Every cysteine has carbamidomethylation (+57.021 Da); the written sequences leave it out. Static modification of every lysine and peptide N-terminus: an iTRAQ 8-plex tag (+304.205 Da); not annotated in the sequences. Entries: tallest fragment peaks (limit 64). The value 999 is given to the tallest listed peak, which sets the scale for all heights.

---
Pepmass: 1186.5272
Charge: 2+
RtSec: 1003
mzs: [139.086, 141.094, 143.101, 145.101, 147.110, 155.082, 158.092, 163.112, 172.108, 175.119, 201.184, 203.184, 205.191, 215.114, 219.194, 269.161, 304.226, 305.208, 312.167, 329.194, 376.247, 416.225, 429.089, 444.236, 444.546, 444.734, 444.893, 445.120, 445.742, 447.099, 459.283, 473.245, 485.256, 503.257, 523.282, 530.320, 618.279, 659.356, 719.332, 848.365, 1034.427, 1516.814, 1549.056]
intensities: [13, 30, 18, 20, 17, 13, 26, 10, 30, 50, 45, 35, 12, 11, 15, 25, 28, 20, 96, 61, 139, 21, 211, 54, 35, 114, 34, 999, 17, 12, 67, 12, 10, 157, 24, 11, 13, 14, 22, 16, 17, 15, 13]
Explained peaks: [(503.257, "y5"), (376.247, "b1"), (312.167, "y3-NH3"), (459.283, "b2-CH4SO"), (329.194, "y3"), (175.119, "y1"), (158.092, "y1-NH3"), (523.282, "b2"), (719.332, "y7"), (416.225, "y4"), (305.208, "intact tag"), (1034.427, "y10"), (848.365, "y8"), (659.356, "b4-CH4SO"), (618.279, "y6"), (215.114, "y2-NH3"), (530.320, "b3-CH4SO"), (485.256, "y5-H2O")]
Possible peptides:
- AM[+15.9949]AEEDNGSIGEETDSSPGR, 0.99
Modified residues: oxidation on M2
Calculated mass: 2371.0388 Da
Backbone bonds with an ion: 10 of 19
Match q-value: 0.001
Observed mass: 2371.040 Da

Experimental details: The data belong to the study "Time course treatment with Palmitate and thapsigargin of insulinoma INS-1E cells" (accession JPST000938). Organism: Rattus rattus. Protein digestion was performed with trypsin. The instrument in this experiment was LTQ Orbitrap Velos; ions were fragmented by HCD.